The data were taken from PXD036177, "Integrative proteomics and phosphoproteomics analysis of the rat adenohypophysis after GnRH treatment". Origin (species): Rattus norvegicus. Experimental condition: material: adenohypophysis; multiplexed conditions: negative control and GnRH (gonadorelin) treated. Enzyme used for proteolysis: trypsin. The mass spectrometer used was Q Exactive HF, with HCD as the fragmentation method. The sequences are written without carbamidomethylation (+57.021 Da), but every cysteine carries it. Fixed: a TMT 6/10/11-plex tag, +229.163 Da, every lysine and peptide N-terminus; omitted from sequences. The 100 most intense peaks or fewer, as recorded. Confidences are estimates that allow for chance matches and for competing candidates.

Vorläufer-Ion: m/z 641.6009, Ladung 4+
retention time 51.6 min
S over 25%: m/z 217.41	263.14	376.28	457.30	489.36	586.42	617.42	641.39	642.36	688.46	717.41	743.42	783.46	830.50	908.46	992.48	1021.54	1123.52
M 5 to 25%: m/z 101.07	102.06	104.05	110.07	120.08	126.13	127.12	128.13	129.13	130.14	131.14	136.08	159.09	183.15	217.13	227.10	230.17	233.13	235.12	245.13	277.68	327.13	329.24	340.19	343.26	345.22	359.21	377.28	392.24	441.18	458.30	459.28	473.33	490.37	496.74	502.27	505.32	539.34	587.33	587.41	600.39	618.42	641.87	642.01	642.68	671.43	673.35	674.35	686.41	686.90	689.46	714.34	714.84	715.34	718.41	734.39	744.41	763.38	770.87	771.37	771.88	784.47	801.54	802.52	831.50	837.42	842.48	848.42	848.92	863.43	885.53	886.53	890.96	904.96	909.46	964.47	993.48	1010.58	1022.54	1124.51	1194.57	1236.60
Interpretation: VQPYLPELMECM(ox)LQPLK, toss-up, 50%; alternatively VQPYLPELM(ox)ECMLQPLK, toss-up, 45%
The fragments leave the site open.
Marked peaks (first sequence): 101.07 is imm. Q, 102.06 is imm. E, 104.05 is imm. M, 126.13 is tag reporter, 127.12 is tag reporter, 128.13 is tag reporter, 129.13 is tag reporter, 130.14 is tag reporter, 131.14 is tag reporter, 136.08 is imm. Y, 230.17 is intact tag, 329.24 is b1, 340.19 is internal LPE, 376.28 is y1, 377.28 is y1 M+1, 457.30 is b2, 458.30 is b2 M+1, 489.36 is y2, 490.37 is y2 M+1, 586.42 is y3, 717.41 is b4, 718.41 is b4 M+1, 830.50 is b5, 831.50 is b5 M+1